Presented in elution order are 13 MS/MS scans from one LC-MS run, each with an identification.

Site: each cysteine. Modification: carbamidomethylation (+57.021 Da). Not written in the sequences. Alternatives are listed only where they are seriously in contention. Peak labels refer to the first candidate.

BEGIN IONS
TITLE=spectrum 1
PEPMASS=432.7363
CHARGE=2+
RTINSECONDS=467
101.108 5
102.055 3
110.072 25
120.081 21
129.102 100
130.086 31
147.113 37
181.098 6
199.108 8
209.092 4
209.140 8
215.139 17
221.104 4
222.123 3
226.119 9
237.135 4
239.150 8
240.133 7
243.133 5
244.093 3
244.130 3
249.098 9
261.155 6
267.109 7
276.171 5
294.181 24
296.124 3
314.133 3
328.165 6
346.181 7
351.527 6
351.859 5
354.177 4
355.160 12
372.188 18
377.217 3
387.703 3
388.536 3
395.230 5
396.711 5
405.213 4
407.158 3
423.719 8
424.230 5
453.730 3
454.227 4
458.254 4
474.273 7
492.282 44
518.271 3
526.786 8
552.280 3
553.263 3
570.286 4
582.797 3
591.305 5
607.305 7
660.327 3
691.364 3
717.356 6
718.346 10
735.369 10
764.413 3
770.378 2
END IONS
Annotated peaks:
- y1 +K, 147.11
- y2 +F, 294.18
- y3 +T, 395.23
- y4 +P, 492.28
- y5 +D, 607.31
- y6 +Q, 735.37
- b3 +KQD, 372.19
- b5 +PT, 570.29
- b6 +F, 717.36
- y1-18, 129.10
- y1-17, 130.09
- y2-18, 276.17
- y3-18, 377.22
- y4-18, 474.27
- y6-17, 718.35
- b2-18, 239.15
- b2-17, 240.13
- b3-18, 354.18
- b3-17, 355.16
- b4-18^2, 226.12
- b5-18, 552.28
- b5-17, 553.26
- a1, 101.11
- prec-17^2, 423.72
- internal-PT-18, 181.10
- internal-PT, 199.11
- internal-QD, 244.09
- internal-DPT-18, 296.12
- internal-DPT, 314.13
- immonium F, 120.08
Candidate peptides:
  KQDPTFK picked at isotope +1	0.99
Calculated monoisotopic mass: 862.4549 Da | Explained intensity: 69% | Cleavages seen: 6 of 6 | Source protein: Glycoside hydrolase family 19 catalytic domain-containing protein (H312_01834, A0A059F0N9) | Measured neutral mass: 863.458 Da (M+1 peak)

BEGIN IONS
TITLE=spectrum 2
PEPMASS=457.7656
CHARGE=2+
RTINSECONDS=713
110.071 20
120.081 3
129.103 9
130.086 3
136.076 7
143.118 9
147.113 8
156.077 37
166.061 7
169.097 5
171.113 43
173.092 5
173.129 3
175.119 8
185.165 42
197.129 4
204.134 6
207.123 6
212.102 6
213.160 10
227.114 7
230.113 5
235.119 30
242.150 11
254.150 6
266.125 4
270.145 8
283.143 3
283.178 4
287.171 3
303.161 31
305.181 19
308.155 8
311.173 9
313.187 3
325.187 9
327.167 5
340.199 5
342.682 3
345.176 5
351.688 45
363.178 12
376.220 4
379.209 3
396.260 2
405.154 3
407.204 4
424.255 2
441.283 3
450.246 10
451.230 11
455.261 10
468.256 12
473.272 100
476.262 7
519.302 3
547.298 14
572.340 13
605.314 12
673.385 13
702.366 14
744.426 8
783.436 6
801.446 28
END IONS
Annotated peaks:
- y1 +K, 147.11
- y2 +G, 204.13
- y3 +T, 305.18
- y4 +A, 376.22
- y5 +P, 473.27
- y6 +V, 572.34
- y7 +T, 673.39
- y8 +A, 744.43
- y9 +G, 801.45
- b2 +LG, 171.11
- b3 +A, 242.15
- y1-18, 129.10
- y1-17, 130.09
- y3-18, 287.17
- y5-18, 455.26
- y9-18, 783.44
- b4-18, 325.19
- b5-18, 424.26
- a2, 143.12
- internal-GAT-18, 212.10
- internal-GAT, 230.11
- internal-PAT, 270.15
- internal-PATG, 327.17
Candidate peptides:
  LGATVPATGK	0.90
Calculated monoisotopic mass: 913.5233 Da | Explained intensity: 43% | Cleavages seen: 9 of 9 | Source protein: Chaperone DnaK (H312_03534, A0A059EWH9) | Measured neutral mass: 913.517 Da

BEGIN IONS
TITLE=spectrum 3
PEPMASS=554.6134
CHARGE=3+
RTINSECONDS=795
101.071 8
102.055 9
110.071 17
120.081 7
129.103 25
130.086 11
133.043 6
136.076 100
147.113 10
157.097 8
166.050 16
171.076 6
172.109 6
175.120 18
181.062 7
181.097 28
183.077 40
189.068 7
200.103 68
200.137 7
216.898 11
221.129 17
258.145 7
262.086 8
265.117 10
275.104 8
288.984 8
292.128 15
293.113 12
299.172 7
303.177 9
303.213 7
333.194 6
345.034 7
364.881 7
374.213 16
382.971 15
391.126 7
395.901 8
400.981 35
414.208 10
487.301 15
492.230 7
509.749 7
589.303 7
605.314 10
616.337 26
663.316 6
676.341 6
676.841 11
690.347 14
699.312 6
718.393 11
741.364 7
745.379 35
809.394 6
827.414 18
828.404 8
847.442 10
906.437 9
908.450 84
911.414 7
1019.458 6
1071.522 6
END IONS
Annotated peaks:
- y1 +K, 147.11
- y2 +R, 303.21
- y5 +GND, 589.30
- y6 +T, 690.35
- y7 +H, 827.41
- y7^2, 414.21
- y9 +MI, 1071.52
- b2 +YQ, 292.13
- y1-18, 129.10
- y1-17, 130.09
- y7-18, 809.39
- y12-18^2, 676.34
- y12-17^2, 676.84
- b2-17, 275.10
- internal-QGL, 299.17
- immonium Q, 101.07
- immonium H, 110.07
- immonium Y, 136.08
Candidate peptides:
  YQQGLMIHTGNDRK picked at isotope +1	0.99
Calculated monoisotopic mass: 1659.8151 Da | Explained intensity: 30% | Cleavages seen: 7 of 13 | Source protein: 40S ribosomal protein S3 (H312_02565, A0A059EYZ1) | Measured neutral mass: 1660.818 Da (M+1 peak)

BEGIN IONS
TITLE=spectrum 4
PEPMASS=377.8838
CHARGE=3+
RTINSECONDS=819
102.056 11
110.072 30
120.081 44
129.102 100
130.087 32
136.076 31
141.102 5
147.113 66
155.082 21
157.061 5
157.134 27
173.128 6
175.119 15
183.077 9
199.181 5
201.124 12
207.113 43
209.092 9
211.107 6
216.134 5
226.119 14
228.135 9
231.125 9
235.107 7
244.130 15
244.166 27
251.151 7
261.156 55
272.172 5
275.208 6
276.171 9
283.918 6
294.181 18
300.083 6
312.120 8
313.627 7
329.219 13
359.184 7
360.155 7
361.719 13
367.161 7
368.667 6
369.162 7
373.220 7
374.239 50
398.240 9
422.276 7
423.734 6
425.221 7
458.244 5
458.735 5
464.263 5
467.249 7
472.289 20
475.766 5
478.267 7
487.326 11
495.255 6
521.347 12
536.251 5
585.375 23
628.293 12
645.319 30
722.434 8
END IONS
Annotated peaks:
- y1 +K, 147.11
- y2 +N, 261.16
- y3 +I, 374.24
- y4 +L, 487.33
- y4^2, 244.17
- b2 +KS, 216.13
- b3 +L, 329.22
- b6 +SND, 645.32
- y1-18, 129.10
- y1-17, 130.09
- y2-17, 244.13
- b4-18, 398.24
- b6-17, 628.29
Candidate peptides:
  KSLSNDLINK	0.99
Calculated monoisotopic mass: 1130.6295 Da | Explained intensity: 43% | Cleavages seen: 6 of 9 | Source protein: Uncharacterized protein (H312_01102, A0A059F3G4) | Measured neutral mass: 1130.630 Da | Cleavage: one end was not made by the enzyme

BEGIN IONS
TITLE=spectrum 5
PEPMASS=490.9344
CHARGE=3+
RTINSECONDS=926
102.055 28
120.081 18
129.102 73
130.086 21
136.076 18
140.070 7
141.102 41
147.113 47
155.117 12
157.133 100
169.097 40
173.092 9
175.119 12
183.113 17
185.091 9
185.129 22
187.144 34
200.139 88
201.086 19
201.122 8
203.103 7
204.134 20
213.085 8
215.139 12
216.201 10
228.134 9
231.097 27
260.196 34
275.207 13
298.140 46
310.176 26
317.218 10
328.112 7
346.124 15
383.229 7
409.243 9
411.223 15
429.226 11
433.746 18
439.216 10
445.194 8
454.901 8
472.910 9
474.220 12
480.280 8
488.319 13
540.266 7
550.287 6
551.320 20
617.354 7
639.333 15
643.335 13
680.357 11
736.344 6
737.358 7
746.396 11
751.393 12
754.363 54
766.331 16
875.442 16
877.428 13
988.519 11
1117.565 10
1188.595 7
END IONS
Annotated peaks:
- y1 +K, 147.11
- y2 +K, 275.21
- y4 +NV, 488.32
- y5 +E, 617.35
- y6 +E, 746.40
- y7 +E, 875.44
- y8 +I, 988.52
- y9 +E, 1117.57
- y10 +A, 1188.60
- y11^2 +P, 643.34
- b2 +AI, 185.13
- y1-18, 129.10
- y1-17, 130.09
- y7-18^2, 429.23
- y9-18^2, 550.29
- a2, 157.13
- internal-PAE, 298.14
- internal-IPAE, 411.22
- internal-PAEIE, 540.27
- immonium E, 102.06
Candidate peptides:
  AIPAEIEEENVKK picked at isotope +1	0.99
Calculated monoisotopic mass: 1468.7773 Da | Explained intensity: 38% | Cleavages seen: 10 of 12 | Source protein: PH domain-containing protein (H312_03647, A0A059EVN3) | Measured neutral mass: 1469.781 Da (M+1 peak)

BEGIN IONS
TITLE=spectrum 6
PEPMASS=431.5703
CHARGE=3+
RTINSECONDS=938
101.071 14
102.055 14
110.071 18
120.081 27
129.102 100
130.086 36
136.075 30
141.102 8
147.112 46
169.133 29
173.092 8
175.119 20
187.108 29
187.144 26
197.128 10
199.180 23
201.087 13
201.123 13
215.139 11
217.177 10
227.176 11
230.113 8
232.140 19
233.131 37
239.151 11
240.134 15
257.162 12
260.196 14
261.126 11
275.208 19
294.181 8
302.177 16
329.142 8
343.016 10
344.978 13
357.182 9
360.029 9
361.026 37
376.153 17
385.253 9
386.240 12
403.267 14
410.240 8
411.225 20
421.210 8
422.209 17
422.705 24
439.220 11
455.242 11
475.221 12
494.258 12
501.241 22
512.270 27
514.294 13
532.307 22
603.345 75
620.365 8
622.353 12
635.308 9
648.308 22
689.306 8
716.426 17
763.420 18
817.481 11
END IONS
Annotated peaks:
- y1 +K, 147.11
- y2 +K, 275.21
- y3 +Q, 403.27
- y4 +E, 532.31
- y5 +A, 603.35
- y5^2, 302.18
- y6 +I, 716.43
- y7 +T, 817.48
- b2 +M(ox)I, 261.13
- b3 +D, 376.15
- b4 +V, 475.22
- y1-18, 129.10
- y1-17, 130.09
- y3-18, 385.25
- y3-17, 386.24
- y4-18, 514.29
- b2-64, 197.13
- b4-64, 411.23
- b5-64, 512.27
- a2, 233.13
- internal-AEQ, 329.14
- immonium Q, 101.07
- immonium E, 102.06
Candidate peptides:
  M(ox)IDVTIAEQKK picked at isotope +1	0.99
Calculated monoisotopic mass: 1290.6853 Da | Explained intensity: 47% | Cleavages seen: 9 of 10 | Source protein: Uncharacterized protein (H312_00433, A0A059F5D5) | Measured neutral mass: 1291.689 Da (M+1 peak)

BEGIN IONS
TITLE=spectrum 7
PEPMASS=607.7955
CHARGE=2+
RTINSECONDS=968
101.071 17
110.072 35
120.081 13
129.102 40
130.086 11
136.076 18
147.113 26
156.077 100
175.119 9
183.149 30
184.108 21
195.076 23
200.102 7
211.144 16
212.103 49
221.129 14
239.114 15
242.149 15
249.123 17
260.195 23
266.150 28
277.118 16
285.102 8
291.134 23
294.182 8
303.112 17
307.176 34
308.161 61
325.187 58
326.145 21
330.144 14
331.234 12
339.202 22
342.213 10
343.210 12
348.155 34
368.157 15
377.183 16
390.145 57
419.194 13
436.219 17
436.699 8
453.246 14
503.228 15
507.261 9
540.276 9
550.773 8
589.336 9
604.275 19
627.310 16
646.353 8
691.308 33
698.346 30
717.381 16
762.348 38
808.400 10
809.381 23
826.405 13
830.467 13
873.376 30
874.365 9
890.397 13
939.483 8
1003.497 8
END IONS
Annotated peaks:
- y1 +H, 156.08
- y2 +M(ox), 303.11
- y3 +S, 390.15
- y4 +I, 503.23
- y5 +T, 604.28
- y6 +S, 691.31
- y7 +A, 762.35
- y8 +Q, 890.40
- y9 +L, 1003.50
- y10^2 +P, 550.77
- b2 +NP, 212.10
- b3 +L, 325.19
- b4 +Q, 453.25
- y2-64, 239.11
- y2-18, 285.10
- y3-64, 326.15
- y5-64, 540.28
- y6-64, 627.31
- y7-64, 698.35
- y8-64, 826.41
- y8-17, 873.38
- y8-18^2, 436.70
- y9-64, 939.48
- b2-17, 195.08
- b3-18, 307.18
- b3-17, 308.16
- b4-17, 436.22
- b5-17, 507.26
- a2, 184.11
- internal-PL-28, 183.15
- internal-QA, 200.10
- internal-PL, 211.14
- internal-LQ, 242.15
- internal-PLQ, 339.20
- immonium Q, 101.07
- immonium H, 110.07
Candidate peptides:
  NPLQASTISM(ox)H	0.99
Calculated monoisotopic mass: 1213.5761 Da | Explained intensity: 66% | Cleavages seen: 10 of 10 | Source protein: Core Histone H2A/H2B/H3 domain-containing protein (H312_03115, A0A059EXP7) | Measured neutral mass: 1213.576 Da | Cleavage: one end was not made by the enzyme

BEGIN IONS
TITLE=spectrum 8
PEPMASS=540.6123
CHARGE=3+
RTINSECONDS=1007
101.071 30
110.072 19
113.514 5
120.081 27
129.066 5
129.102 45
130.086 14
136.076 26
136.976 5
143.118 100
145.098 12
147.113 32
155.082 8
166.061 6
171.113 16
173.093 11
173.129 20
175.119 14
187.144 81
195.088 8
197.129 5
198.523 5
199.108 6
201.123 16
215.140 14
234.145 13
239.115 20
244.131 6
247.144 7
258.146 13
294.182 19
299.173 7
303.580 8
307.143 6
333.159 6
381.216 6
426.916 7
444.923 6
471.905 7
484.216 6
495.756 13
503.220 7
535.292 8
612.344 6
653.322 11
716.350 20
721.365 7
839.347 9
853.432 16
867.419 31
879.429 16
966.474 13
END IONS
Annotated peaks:
- y1 +K, 147.11
- y2 +S, 234.15
- y3 +F, 381.22
- y6 +GTN, 653.32
- y9^2 +HSL, 495.76
- b2 +GI, 171.11
- b3 +Q, 299.17
- b9, 853.43
- y1-18, 129.10
- y1-17, 130.09
- y14-17^2, 716.35
- a2, 143.12
- internal-AAT, 244.13
- internal-SLG, 258.15
- immonium Q, 101.07
- immonium H, 110.07
- immonium F, 120.08
Candidate peptides:
  GIQAATSHSLGTNFSK picked at isotope +1	0.99
Calculated monoisotopic mass: 1617.8111 Da | Explained intensity: 47% | Cleavages seen: 8 of 15 | Source protein: proline--tRNA ligase (H312_00167, A0A059F678) | Measured neutral mass: 1618.815 Da (M+1 peak)

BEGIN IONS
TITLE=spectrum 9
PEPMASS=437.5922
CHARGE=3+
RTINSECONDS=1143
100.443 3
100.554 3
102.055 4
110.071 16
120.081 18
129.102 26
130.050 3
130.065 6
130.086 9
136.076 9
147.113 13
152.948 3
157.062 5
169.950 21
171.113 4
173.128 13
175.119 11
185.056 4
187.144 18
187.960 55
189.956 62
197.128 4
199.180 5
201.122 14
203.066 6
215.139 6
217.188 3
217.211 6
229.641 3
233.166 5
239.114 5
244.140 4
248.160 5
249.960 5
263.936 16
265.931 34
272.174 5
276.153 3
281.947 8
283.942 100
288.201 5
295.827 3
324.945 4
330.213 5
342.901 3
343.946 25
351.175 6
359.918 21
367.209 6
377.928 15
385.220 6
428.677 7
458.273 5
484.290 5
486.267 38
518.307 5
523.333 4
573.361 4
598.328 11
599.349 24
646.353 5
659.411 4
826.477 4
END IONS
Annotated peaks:
- y1 +K, 147.11
- y2 +T, 248.16
- y3 +H, 385.22
- y4 +V, 484.29
- y5 +N, 598.33
- b2 +SR, 244.14
- b4 +LE, 486.27
- b5 +I, 599.35
- b7 +LN, 826.48
- y1-18, 129.10
- y1-17, 130.09
- y3-18, 367.21
- a4, 458.27
- immonium E, 102.06
- immonium H, 110.07
Candidate peptides:
  SRLEILNVHTK picked at isotope +1	0.99
Calculated monoisotopic mass: 1308.7514 Da | Explained intensity: 23% | Cleavages seen: 8 of 10 | Source protein: Vesicular-fusion protein SEC18 (H312_01155, A0A059F2H8) | Measured neutral mass: 1309.755 Da (M+1 peak)

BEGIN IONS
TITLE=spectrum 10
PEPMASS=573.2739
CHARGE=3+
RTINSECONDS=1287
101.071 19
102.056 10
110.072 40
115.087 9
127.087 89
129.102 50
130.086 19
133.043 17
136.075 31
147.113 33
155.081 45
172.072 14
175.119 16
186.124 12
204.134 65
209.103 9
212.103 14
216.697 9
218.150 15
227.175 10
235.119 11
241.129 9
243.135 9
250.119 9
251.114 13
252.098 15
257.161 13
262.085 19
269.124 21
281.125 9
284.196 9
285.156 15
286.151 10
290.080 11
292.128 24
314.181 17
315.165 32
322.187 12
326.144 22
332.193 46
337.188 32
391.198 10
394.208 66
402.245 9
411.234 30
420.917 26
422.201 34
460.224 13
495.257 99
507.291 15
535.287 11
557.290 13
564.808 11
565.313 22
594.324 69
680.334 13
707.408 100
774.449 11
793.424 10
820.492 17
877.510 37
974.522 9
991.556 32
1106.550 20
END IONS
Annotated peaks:
- y1 +R, 175.12
- y3 +VQ, 402.25
- y4 +Y, 565.31
- y5 +D, 680.33
- y6 +L, 793.42
- y9 +PTD, 1106.55
- b2 +CE, 290.08
- y2-17, 286.15
- a1, 133.04
- a2, 262.09
- immonium Q, 101.07
- immonium E, 102.06
- immonium H, 110.07
- immonium Y, 136.08
Candidate peptides:
  CELAHPTDLDYVQR picked at isotope +1	0.90
Calculated monoisotopic mass: 1715.7937 Da | Explained intensity: 16% | Cleavages seen: 7 of 13 | Source protein: SEC63 domain-containing protein (H312_02576, A0A059EZ59) | Measured neutral mass: 1716.800 Da (M+1 peak)

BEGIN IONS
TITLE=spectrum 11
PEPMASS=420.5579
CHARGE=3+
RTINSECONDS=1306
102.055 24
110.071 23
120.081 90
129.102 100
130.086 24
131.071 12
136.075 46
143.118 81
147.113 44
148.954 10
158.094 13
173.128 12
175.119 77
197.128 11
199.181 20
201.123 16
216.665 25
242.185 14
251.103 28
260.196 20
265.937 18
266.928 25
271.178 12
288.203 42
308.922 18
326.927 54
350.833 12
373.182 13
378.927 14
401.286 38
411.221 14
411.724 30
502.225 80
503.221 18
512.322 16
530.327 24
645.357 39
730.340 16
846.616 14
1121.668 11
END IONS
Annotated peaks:
- y1 +R, 175.12
- y2 +I, 288.20
- y3 +L, 401.29
- y4 +E, 530.33
- y5 +D, 645.36
- b3 +SRE, 373.18
- b4 +E, 502.23
- b6 +ID, 730.34
- y1-17, 158.09
- y2-17, 271.18
- y4-18, 512.32
- immonium E, 102.06
Candidate peptides:
  SREEIDELIR	0.99
Calculated monoisotopic mass: 1258.6517 Da | Explained intensity: 33% | Cleavages seen: 7 of 9 | Source protein: Uncharacterized protein (H312_03032, A0A059EXF8) | Measured neutral mass: 1258.652 Da | Cleavage: one end was not made by the enzyme

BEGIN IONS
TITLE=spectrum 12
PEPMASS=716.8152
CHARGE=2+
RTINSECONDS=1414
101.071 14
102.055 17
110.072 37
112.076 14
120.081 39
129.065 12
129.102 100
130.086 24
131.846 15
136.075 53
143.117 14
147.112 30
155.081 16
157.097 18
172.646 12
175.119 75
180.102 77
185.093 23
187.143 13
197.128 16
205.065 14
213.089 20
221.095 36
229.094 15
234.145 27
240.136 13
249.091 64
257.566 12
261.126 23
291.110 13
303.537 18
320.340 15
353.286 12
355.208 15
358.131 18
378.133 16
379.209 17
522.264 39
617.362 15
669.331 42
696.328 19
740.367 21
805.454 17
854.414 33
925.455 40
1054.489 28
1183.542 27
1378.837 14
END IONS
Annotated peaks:
- y1 +R, 175.12
- y4 +FAE, 522.26
- y5 +F, 669.33
- y6 +A, 740.37
- y7 +N, 854.41
- y8 +A, 925.46
- y9 +E, 1054.49
- y10 +E, 1183.54
- b2 +M(ox)T, 249.09
- b3 +E, 378.13
- b2-64, 185.09
- a2, 221.10
- immonium E, 102.06
- immonium F, 120.08
Candidate peptides:
  M(ox)TEEANAFFAER picked at isotope +1	0.99
Calculated monoisotopic mass: 1430.6136 Da | Explained intensity: 40% | Cleavages seen: 8 of 11 | Source protein: Ribosomal protein L30P (H312_02531, A0A059EYW2) | Measured neutral mass: 1431.616 Da (M+1 peak)

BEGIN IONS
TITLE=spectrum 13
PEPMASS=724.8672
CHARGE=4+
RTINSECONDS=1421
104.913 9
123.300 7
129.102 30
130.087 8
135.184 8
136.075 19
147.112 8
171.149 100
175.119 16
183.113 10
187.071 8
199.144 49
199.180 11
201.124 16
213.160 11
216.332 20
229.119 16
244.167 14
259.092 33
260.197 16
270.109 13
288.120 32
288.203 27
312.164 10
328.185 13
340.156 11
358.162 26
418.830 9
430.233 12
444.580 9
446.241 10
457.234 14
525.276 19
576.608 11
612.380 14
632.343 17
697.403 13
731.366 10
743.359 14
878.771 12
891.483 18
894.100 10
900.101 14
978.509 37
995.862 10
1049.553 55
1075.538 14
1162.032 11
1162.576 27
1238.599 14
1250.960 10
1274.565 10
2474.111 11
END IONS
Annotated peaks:
- y1 +K, 147.11
- y2 +L, 260.20
- y6, 731.37
- y7^2 +K, 430.23
- y9 +TD, 1075.54
- y10 +Y, 1238.60
- b2 +VV, 199.14
- b3 +E, 328.19
- b4 +E, 457.23
- y1-18, 129.10
- y1-17, 130.09
- a2, 171.15
- internal-VEE, 358.16
- immonium Y, 136.08
Candidate peptides:
  VVEEVIGDKSQLNM(ox)VYTDKNNNELK picked at isotope +1	0.90
Calculated monoisotopic mass: 2894.4332 Da | Explained intensity: 35% | Cleavages seen: 9 of 24 | Source protein: Chaperone DnaK (H312_03534, A0A059EWH9) | Measured neutral mass: 2895.440 Da (M+1 peak)

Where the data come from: Species of origin: Anncaliia algerae. The study sought new polar tube proteins of the microsporidian Anncaliia algerae. Polar tubes were purified from germinated spores, and their proteins were extracted in three ways (total extract, SDS extract, and sequential SDS then DTT extract) and identified by LC-MS/MS. Spores germinated 2 h at 20 °C; polar tubes sonicated and purified by centrifugation; proteins extracted (total SDS/DTT, SDS, or sequential SDS then DTT), trypsin digested; nano-LC C18, Q Exactive HF-X, data-dependent acquisition, Mascot search. Proteins were digested with trypsin. Fragmented by HCD.